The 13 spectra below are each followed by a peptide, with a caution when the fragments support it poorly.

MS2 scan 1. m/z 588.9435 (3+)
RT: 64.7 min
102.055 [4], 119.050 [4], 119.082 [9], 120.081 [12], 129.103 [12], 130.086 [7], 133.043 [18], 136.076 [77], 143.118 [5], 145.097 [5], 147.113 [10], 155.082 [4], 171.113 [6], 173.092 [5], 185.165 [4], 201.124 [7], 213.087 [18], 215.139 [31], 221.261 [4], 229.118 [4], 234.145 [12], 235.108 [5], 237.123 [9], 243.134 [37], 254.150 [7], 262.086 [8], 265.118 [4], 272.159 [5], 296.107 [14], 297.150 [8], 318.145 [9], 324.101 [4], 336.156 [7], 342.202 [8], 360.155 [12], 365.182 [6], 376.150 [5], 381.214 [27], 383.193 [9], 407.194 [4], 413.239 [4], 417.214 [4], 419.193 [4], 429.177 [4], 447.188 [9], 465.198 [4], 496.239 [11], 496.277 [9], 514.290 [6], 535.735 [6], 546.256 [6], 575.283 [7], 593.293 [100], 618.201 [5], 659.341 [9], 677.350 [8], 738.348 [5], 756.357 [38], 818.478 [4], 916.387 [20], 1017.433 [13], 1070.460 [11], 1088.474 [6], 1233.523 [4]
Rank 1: IEVATYATC[+57.0215]YPDFSK [confident, 99%]
Modifications: carbamidomethylation on C9; Formula: C80H117N17O26S; Matched intensity: 91%; Bonds covered: 13 of 14; Protein match: Tumor necrosis factor alpha-induced protein 2 (TNFAIP2, Q03169); Taxon: Homo sapiens; Measured neutral mass: 1763.809 Da
Ion assignments:
mz,ion
593.293,y5
136.076,immonium Y
756.357,y6
243.134,b2
215.139,a2
381.214,y3
916.387,y7
213.087,internal PD
133.043,immonium C(cam)
296.107,internal C[+57.0215]Y-28
1017.433,y8
120.081,immonium F
129.103,y1-18
234.145,y2
360.155,internal PDF
496.239,y4
1070.460,y9-18
147.113,y1
318.145,internal ATY-18
447.188,internal PDFS
659.341,b6-18
237.123,internal TY-28
496.277,b5-18
342.202,b3
297.150,y5^2
677.350,b6
262.086,internal TC[+57.0215]
336.156,internal ATY
575.283,y5-18
254.150,internal VAT-18
201.124,internal EV-28
130.086,y1-17
535.735,y9-18^2
171.113,internal VA
1088.474,y9
514.290,b5
235.108,internal YA
173.092,internal AT
272.159,internal VAT
145.097,internal AT-28
143.118,internal VA-28
738.348,y6-18
376.150,internal YPD
265.118,internal TY
324.101,internal C[+57.0215]Y
229.118,internal EV
1233.523,y10-18
413.239,b4
155.082,internal AT-18
407.194,internal ATYA
102.055,immonium E

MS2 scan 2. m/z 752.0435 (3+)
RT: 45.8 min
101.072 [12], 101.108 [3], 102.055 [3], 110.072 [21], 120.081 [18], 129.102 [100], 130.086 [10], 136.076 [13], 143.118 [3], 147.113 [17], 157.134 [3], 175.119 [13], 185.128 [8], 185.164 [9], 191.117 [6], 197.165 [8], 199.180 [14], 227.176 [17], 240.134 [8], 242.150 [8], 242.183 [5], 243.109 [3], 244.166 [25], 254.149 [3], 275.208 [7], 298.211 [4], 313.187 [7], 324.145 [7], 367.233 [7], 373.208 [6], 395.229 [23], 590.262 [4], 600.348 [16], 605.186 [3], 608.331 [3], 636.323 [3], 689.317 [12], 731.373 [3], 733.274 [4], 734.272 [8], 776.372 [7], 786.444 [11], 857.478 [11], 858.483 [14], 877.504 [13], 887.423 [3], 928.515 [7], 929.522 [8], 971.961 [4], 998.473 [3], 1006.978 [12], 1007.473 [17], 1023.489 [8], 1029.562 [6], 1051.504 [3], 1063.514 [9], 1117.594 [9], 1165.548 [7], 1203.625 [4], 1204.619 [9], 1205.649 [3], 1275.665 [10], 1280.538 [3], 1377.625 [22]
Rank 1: KLALQWHPDNFQNEEEKK [probable, 90%]
Modifications: none; Formula: C101H152N28O31; Matched intensity: 49%; Bonds covered: 8 of 17; Protein match: DnaJ homolog subfamily C member 3 (DNAJC3, Q13217); Taxon: Homo sapiens; Measured neutral mass: 2253.109 Da
Ion assignments:
mz,ion
129.102,y1-18
1377.625,y11
110.072,immonium H
120.081,immonium F
1007.473,y16^2 M+1
147.113,y1
877.504,b7
1006.978,y16^2
101.072,immonium Q
689.317,y11^2
130.086,y1-17
1063.514,y17^2
1165.548,y9
313.187,internal ALQ
776.372,y6
275.208,y2
242.183,b2
1203.625,b10
298.211,internal LAL
998.473,y16-17^2
102.055,immonium E
731.373,b12-17^2
1051.504,y8
101.108,a1

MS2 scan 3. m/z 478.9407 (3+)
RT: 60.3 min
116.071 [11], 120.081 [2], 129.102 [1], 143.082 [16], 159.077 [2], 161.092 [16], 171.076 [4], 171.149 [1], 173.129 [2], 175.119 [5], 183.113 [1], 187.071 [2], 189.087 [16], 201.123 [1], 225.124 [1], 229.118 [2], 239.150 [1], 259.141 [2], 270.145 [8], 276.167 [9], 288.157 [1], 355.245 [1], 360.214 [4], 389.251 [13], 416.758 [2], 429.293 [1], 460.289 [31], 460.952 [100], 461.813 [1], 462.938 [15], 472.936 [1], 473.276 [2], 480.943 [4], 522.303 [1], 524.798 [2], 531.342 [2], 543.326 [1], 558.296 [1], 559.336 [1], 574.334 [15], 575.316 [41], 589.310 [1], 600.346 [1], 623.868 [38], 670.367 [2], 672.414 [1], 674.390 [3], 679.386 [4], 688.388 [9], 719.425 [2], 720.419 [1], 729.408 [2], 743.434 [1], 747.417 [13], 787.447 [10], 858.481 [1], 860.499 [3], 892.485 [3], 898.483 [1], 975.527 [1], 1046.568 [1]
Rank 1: STVVRGFIDALTR [confident, 99%]
Modifications: none; Formula: C63H107N19O19; Matched intensity: 56%; Bonds covered: 12 of 12; Protein match: Conserved oligomeric Golgi complex subunit 6 (COG6, Q9Y2V7); Taxon: Homo sapiens; Measured neutral mass: 1433.800 Da
Ion assignments:
mz,ion
575.316,y5
623.868,y11^2
460.289,y4
189.087,b2
161.092,a2
574.334,y10^2
389.251,y3
747.417,b7
276.167,y2
270.145,b3-18
175.119,y1
171.076,b2-18
860.499,b8
674.390,y12^2
892.485,y8
259.141,y2-17
719.425,a7
524.798,y9^2
120.081,immonium F
159.077,internal DA-28
173.129,internal TV-28
229.118,internal ID
187.071,internal DA
729.408,b7-18
472.936,prec-18^3
975.527,b9
355.245,internal VVR
600.346,b6
543.326,b5
201.123,internal TV
1046.568,b10
288.157,b3
183.113,internal TV-18

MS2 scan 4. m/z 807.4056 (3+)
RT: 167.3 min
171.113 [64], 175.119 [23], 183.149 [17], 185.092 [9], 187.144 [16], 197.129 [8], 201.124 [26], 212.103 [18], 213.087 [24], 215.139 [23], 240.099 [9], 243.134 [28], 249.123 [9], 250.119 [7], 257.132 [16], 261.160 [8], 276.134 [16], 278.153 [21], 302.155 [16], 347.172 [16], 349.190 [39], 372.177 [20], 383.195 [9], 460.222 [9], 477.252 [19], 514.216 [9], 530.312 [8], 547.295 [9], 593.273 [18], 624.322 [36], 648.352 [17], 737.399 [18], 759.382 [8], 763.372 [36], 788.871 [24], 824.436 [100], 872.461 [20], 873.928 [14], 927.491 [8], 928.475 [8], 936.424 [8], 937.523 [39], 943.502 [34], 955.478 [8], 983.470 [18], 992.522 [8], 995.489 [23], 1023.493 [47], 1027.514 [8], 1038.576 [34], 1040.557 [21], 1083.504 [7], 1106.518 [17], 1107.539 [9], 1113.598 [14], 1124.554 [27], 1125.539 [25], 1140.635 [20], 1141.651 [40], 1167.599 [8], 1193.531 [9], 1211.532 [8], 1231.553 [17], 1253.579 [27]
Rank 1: AVTGYRDPYTEQTISLFQAMK at M+1 [likely, 75%]; alternatively AVTGYRDPYTEQ[+0.9840]TISLFQAMK [unlikely, 15%]
Protein match: Plectin (PLEC, Q15149); Taxon: Homo sapiens; Measured neutral mass: 2419.195 Da (M+1 peak)
Ion assignments for the leading candidate:
mz,ion
824.436,y7
171.113,b2
1023.493,b9
937.523,y8
349.190,y3
624.322,y5
763.372,b7
1038.576,y9
1253.579,b11
1124.554,b10
201.124,internal VT
213.087,internal DP
215.139,internal TI
278.153,y2
477.252,y4
737.399,y6
1106.518,b10-18
648.352,b6
347.172,internal FQA
276.134,internal FQ
187.144,internal TI-28
460.222,y4-17
185.092,internal DP-28
1027.514,b18-17^2
955.478,y16-18^2
197.129,internal TI-18
261.160,internal LF

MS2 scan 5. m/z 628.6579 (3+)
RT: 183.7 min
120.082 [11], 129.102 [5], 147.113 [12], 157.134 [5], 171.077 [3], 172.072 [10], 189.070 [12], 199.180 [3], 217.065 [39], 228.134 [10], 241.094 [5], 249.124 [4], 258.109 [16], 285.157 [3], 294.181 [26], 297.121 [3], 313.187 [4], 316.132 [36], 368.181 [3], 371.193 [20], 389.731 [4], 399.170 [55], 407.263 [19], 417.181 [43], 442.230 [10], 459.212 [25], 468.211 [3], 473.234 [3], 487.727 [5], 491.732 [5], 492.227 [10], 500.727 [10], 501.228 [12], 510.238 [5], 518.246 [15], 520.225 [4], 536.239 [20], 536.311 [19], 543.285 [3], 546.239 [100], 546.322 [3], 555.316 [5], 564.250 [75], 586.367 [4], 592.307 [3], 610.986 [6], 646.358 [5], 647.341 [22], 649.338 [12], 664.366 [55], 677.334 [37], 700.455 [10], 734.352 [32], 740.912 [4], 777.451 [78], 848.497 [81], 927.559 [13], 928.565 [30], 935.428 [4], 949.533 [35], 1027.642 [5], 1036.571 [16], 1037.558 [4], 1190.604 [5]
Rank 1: [+42.0106]-MAATFIGNSTAIQELFK [confident, 99%]
Modifications: acetylation on the N-terminus; Formula: C85H134N20O26S; Matched intensity: 74%; Bonds covered: 14 of 16; Protein match: Tubulin beta-4A chain (TUBB4A, P04350); Taxon: Homo sapiens; Measured neutral mass: 1882.952 Da
Ion assignments:
mz,ion
546.239,b5-18
848.497,y7
777.451,y6
564.250,b5
399.170,b4-18
664.366,y5
417.181,b4
677.334,b6
316.132,b3
949.533,y8
734.352,b7
294.181,y2
647.341,y5-17
371.193,internal IQE
407.263,y3
536.311,y4
1036.571,y9
258.109,internal QE
147.113,y1
649.338,a6
120.082,immonium F
172.072,internal GN
442.230,internal AIQE
1190.604,y11-17
646.358,y5-18
129.102,y1-18
935.428,b9
249.124,internal TF
313.187,internal AIQ
285.157,internal IGN

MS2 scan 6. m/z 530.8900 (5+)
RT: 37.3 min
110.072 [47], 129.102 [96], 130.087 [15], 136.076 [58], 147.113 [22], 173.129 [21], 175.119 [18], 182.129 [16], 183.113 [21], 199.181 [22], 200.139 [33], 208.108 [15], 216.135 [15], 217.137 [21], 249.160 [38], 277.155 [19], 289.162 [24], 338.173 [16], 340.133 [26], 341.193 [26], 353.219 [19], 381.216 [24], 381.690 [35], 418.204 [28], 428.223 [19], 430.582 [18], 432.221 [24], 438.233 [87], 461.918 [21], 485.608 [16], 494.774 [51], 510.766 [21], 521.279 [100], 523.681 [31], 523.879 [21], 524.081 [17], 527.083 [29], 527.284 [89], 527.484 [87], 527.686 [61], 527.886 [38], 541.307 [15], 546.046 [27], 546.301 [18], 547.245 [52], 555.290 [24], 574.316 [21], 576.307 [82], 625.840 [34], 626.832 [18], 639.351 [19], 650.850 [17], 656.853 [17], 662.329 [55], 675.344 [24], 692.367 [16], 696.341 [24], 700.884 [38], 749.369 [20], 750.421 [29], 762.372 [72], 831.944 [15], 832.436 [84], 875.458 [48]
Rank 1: PGSIKPHQKVEAQVYILSKEEGGR [probable, 90%]
Modifications: none; Formula: C117H192N34O36; Matched intensity: 52%; Bonds covered: 10 of 23; Protein match: Elongation factor Tu, mitochondrial (TUFM, P49411); Taxon: Homo sapiens; Measured neutral mass: 2649.414 Da
Ion assignments:
mz,ion
527.284,prec-18^5
527.484,prec-17^5
438.233,y8^2
576.307,y10^2
762.372,y7
527.686,prec-17^5 M+1
136.076,immonium Y
547.245,y5
494.774,y9^2
875.458,y8
110.072,immonium H
700.884,b13^2
527.886,prec-17^5 M+2
249.160,internal YI-28
381.690,y7^2
625.840,y11^2
750.421,b14^2
418.204,y4
675.344,y6
289.162,y3
277.155,internal YI
175.119,y1
692.367,b13-17^2
338.173,y6^2
216.135,internal SK
831.944,b15^2

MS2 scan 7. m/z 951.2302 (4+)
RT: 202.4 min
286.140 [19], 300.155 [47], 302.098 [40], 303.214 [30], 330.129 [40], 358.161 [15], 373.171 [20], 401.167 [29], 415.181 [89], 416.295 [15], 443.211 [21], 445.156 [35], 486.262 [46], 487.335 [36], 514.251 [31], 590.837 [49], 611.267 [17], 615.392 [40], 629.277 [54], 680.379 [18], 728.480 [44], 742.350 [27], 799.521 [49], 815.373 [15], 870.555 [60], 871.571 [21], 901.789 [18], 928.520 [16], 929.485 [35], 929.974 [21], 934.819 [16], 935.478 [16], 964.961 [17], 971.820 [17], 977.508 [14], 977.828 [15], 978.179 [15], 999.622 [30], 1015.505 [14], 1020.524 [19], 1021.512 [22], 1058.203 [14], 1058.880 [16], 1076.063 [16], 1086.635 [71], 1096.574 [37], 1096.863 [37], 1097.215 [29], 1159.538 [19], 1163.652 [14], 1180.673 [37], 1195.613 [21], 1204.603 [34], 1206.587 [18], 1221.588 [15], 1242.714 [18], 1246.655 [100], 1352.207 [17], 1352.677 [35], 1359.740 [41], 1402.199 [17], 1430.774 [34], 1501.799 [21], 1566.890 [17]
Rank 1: LADDVDLEQVANETHGHVGADLAALC[+57.0215]SEAALQAIRK at M+1 [probable, 90%]
Modifications: carbamidomethylation on C26; Formula: C160H262N48O57S; Matched intensity: 65%; Bonds covered: 22 of 35; Protein match: Transitional endoplasmic reticulum ATPase (VCP, P55072); Taxon: Homo sapiens; Measured neutral mass: 3800.892 Da (M+1 peak)
Ion assignments:
mz,ion
1246.655,y11
415.181,b4
1086.635,y10
870.555,y8
629.277,b6
799.521,y7
300.155,b3
728.480,y6
1359.740,y12
302.098,internal ADD
330.129,internal DDV
615.392,y5
1096.574,y31^3
487.335,y4
445.156,internal DDVD
929.485,y18^2
1430.774,y13
514.251,b5
303.214,y2
401.167,internal ADDV
742.350,b7
443.211,internal DVDL
1501.799,y14
1020.524,y29^3
901.789,y26^3
680.379,y12^2
611.267,b6-18
1352.207,y26^2
934.819,y27^3
1076.063,y21^2
1221.588,b24^2
416.295,y3
358.161,internal DLE
1058.203,y30^3
977.508,y28^3

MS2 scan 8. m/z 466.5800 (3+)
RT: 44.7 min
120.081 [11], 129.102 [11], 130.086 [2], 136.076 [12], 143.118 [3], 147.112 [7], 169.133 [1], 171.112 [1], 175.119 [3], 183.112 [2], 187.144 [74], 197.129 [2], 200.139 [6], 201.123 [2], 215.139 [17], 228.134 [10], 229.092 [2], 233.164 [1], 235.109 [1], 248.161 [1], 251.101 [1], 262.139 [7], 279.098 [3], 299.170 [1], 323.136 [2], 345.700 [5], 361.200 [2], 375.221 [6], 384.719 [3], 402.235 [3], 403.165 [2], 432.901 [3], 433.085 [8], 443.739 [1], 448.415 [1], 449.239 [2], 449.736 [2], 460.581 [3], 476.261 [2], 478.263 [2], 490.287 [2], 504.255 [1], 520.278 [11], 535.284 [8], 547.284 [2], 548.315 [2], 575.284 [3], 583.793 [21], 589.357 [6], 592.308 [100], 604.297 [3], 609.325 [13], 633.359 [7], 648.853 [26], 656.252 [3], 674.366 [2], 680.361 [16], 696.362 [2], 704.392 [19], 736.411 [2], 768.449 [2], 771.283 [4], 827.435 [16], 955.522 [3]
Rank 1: TLNNKFASFIDK [probable, 90%]
Modifications: none; Formula: C64H100N16O19; Matched intensity: 73%; Bonds covered: 10 of 11; Measured neutral mass: 1396.718 Da
Ion assignments:
mz,ion
592.308,y10^2
187.144,a2
648.853,y11^2
583.793,y10-17^2
215.139,b2
680.361,y6
827.435,y7
609.325,y5
129.102,y1-18
120.081,immonium F
228.134,internal LN
535.284,y9^2
147.112,y1
262.139,y2
375.221,y3
200.139,internal LN-28
955.522,y8
460.581,prec-18^3
432.901,y11^3
130.086,y1-17
478.263,y8^2
197.129,b2-18
229.092,internal NN
504.255,internal NNKF
235.109,internal SF

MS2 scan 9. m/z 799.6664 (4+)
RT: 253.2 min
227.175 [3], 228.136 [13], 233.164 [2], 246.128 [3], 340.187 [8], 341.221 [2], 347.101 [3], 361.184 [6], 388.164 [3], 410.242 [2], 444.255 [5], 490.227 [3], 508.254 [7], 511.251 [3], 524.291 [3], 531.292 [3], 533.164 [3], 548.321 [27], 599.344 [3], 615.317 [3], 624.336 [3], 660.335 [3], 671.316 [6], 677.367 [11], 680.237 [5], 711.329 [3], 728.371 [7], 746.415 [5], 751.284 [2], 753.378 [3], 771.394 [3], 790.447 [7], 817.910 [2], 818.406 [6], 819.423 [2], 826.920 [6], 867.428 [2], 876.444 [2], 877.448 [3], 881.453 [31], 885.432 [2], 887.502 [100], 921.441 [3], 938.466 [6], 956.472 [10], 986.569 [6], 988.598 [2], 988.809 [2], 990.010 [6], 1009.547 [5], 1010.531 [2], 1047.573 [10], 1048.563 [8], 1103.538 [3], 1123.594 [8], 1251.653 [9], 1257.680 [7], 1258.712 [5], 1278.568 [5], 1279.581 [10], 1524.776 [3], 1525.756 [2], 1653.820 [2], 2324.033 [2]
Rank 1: EVKGDLENAFLNLVQC[+57.0215]IQNKPLYFADR at M+1 [probable, 90%]
Modifications: carbamidomethylation on C16; Formula: C143H224N38O43S; Matched intensity: 33%; Bonds covered: 15 of 26; Protein match: Annexin A2 (ANXA2, P07355); Taxon: Homo sapiens; Measured neutral mass: 3194.636 Da (M+1 peak)
Ion assignments:
mz,ion
881.453,y7
956.472,b9
1251.653,y10
1123.594,y9
340.187,b3-17
508.254,y4
818.406,y13-17^2
361.184,y3
938.466,b9-18
671.316,y5
990.010,y16^2
826.920,y13^2
1009.547,y8
1103.538,b10
1524.776,y12
624.336,b6-18
511.251,b5-18
771.394,b7
388.164,internal VQC[+57.0215]
753.378,b7-18
885.432,b8
341.221,internal LNL
817.910,y13-18^2
867.428,b8-18
876.444,y14^2

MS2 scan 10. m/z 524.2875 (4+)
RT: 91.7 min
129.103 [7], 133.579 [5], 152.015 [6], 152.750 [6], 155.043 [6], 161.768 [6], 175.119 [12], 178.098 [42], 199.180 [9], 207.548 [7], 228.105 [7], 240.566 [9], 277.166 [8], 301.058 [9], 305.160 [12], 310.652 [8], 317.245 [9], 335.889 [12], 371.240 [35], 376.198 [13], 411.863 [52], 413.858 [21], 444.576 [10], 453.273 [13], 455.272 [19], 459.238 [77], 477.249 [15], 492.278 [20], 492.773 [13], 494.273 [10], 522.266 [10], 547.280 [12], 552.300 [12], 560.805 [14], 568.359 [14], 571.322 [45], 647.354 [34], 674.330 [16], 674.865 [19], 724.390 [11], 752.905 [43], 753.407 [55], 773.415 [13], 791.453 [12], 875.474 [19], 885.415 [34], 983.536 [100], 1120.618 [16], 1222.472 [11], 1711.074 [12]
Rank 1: [+42.0106]-YVATLGVEVHPLVFHTNR [probable, 90%]
Modifications: acetylation on the N-terminus; Formula: C97H148N26O26; Matched intensity: 35%; Bonds covered: 8 of 17; Protein match: GTP-binding nuclear protein Ran (RAN, P62826); Taxon: Homo sapiens; Measured neutral mass: 2093.121 Da
Ion assignments:
mz,ion
983.536,y8
753.407,y13^2 M+1
752.905,y13^2
492.278,y8^2
674.865,y11^2
674.330,y5
1120.618,y9
560.805,y9^2
773.415,y6
552.300,y9-17^2
175.119,y1
547.280,b10-18^2
724.390,y12^2

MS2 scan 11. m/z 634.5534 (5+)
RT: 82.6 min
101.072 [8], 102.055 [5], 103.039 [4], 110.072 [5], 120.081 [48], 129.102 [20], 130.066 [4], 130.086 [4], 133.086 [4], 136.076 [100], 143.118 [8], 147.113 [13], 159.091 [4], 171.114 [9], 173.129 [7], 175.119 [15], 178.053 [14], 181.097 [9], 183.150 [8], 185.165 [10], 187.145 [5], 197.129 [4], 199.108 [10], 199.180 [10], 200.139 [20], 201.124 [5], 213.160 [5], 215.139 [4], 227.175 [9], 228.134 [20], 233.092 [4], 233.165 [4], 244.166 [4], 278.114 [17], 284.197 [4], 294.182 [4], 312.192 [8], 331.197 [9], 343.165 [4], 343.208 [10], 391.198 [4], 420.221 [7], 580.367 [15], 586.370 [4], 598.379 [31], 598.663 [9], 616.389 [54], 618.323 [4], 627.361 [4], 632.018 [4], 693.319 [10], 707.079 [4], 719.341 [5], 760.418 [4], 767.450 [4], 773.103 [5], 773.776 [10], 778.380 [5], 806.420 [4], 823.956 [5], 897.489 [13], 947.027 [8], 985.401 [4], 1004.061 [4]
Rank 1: YNINIYAPTLLVFKEHINRPADVIQAR [probable, 90%]
Modifications: none; Formula: C146H230N40O39; Matched intensity: 39%; Bonds covered: 10 of 26; Protein match: DnaJ homolog subfamily C member 16 (DNAJC16, Q9Y2G8); Taxon: Homo sapiens; Measured neutral mass: 3167.731 Da
Ion assignments:
mz,ion
136.076,immonium Y
120.081,immonium F
278.114,b2
175.119,y1
897.489,y15^2
598.663,y15^3
312.192,internal PTL
101.072,immonium Q
947.027,y16^2
102.055,immonium E
823.956,y14^2
773.103,y20^3
110.072,immonium H
618.323,b5
391.198,b3
707.079,y18^3
294.182,internal PTL-18
586.370,y5

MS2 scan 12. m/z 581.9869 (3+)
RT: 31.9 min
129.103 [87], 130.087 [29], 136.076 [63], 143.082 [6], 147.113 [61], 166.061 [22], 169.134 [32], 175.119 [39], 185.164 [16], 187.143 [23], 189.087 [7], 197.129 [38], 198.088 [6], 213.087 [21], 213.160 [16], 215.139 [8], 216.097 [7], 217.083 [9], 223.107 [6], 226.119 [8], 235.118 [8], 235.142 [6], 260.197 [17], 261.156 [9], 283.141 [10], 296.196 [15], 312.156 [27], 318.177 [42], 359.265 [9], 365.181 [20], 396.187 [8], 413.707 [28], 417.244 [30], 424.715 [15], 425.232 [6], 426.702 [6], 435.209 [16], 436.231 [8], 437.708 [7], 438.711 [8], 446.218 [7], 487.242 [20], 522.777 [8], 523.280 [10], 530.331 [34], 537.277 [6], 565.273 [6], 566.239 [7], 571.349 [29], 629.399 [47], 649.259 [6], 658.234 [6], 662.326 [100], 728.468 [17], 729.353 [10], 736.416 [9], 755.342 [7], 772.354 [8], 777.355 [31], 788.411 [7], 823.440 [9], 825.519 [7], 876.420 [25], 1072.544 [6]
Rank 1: [+43.0058]-VKDRDDFPVVLVGNK [confident, 99%]
Modifications: carbamylation on the N-terminus; Formula: C77H126N22O24; Matched intensity: 32%; Bonds covered: 10 of 14; Protein match: Ras-related protein R-Ras (RRAS, P10301); Taxon: Homo sapiens; Measured neutral mass: 1742.939 Da
Ion assignments:
mz,ion
129.103,y1-18
147.113,y1
629.399,y6
318.177,y3
530.331,y5
417.244,y4
130.087,y1-17
728.468,y7
296.196,internal PVV
261.156,y2
772.354,b6
825.519,y8
143.082,b1

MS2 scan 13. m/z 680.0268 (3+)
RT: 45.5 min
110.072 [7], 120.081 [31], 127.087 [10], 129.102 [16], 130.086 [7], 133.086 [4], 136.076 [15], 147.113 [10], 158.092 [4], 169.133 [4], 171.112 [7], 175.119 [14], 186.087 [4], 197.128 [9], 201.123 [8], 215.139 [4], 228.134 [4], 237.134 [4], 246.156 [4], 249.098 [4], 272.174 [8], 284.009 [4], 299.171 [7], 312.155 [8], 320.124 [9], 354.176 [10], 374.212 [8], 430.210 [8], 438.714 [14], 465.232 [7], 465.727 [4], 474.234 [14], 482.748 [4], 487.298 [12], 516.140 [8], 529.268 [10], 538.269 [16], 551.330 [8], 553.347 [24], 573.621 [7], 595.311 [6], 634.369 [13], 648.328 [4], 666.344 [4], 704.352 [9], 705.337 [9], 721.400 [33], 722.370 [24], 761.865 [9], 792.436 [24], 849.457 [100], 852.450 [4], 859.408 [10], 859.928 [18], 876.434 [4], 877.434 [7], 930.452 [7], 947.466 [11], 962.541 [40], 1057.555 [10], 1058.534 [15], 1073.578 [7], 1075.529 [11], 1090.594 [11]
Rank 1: QHLGATGGPGAQLGASFLQAR at M+1 [probable, 90%]
Modifications: none; Formula: C88H141N29O27; Matched intensity: 62%; Bonds covered: 11 of 20; Protein match: Ceroid-lipofuscinosis neuronal protein 6 (CLN6, Q9NWW5); Taxon: Homo sapiens; Measured neutral mass: 2037.059 Da (M+1 peak)
Ion assignments:
mz,ion
849.457,y8
962.541,y9
721.400,y6
120.081,immonium F
792.436,y7
538.269,b12^2
474.234,b11^2
175.119,y1
634.369,y5
487.298,y4
1075.529,b12
947.466,b11
1090.594,y10
859.408,b10-17
354.176,internal PGAQ
529.268,b12-18^2
705.337,b8-17
704.352,b8-18
430.210,b10-17^2
374.212,y3
110.072,immonium H
299.171,internal QLG
465.232,b11-18^2
877.434,b10 M+1
171.112,internal LG
1073.578,y10-17
930.452,b11-17
249.098,b2-17
158.092,y1-17
876.434,b10
246.156,y2
465.727,b11-17^2

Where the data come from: The sample was taken from Homo sapiens. Proteins were cut into peptides with trypsin. Fragment ions were generated by HCD.